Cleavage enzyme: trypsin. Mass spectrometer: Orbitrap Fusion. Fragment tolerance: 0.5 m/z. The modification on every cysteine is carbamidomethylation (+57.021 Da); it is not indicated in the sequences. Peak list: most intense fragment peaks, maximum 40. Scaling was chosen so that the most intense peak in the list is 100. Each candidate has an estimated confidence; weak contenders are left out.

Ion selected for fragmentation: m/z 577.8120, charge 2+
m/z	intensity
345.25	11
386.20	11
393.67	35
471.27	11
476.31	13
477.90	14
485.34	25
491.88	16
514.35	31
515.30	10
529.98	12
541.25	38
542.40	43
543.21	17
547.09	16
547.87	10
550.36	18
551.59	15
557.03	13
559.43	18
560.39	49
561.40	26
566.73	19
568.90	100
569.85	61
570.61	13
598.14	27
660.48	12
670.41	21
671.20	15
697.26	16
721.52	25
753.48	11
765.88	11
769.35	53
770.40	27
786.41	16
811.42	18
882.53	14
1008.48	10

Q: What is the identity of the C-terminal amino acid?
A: Residue: lysine (K).

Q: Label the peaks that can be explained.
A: y5+ (541.25) | y6+ (670.41) | y7+ (769.35) | y8+ (882.53) | y10++ (542.40) | b4+ (386.20) | b10+ (1008.48) | b5+ or y9++ (485.34) | parent-H2O++ (568.90)

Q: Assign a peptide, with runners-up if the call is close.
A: ANSIVEGVTHK
Certainty: high, 99%

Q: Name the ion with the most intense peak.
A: m/z 568.90 is due to parent-H2O++, that is, the whole peptide after loss of water.

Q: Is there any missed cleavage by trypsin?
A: No missed sites.

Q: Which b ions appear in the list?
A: b4 and b10.

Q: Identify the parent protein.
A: V-type proton ATPase subunit C (KP509_20G066700, A0A8T2SJE8), residues 62 to 72.